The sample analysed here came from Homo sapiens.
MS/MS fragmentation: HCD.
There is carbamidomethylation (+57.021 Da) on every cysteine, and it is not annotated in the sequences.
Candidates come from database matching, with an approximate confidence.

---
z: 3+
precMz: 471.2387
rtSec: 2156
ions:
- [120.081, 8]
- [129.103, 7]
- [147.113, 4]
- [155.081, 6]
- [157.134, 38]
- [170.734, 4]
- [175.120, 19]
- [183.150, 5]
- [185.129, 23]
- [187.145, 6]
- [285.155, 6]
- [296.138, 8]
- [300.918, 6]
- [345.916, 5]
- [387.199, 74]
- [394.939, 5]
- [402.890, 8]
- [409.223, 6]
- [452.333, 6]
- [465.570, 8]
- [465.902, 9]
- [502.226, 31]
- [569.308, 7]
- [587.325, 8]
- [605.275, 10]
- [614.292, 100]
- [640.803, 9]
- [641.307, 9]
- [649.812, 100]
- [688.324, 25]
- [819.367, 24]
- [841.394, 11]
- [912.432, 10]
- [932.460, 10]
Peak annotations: 175.120: y1 +R; 387.199: y3 +PD; 502.226: y4 +D; 688.324: y6 +SV; 819.367: y7 +M; 932.460: y8 +L; 614.292: y11^2+ +TGH; 649.812: y12^2+ +A; 185.129: b2 +IA; 640.803: y12-H2O^2+; 157.134: a2; 296.138: internal TGH; 409.223: internal TGHL; 641.307: y12-H2O^2+ 13C
Peptide call: IATGHLMSVDPDR
Conf.: firm
Modified residues: none
Formula: C59H98N18O20S
Theoretical neutral mass: 1410.6925 Da
Explained intensity: 77%
Order not shown by the fragments: T3-H5, S8-V9, P11-D12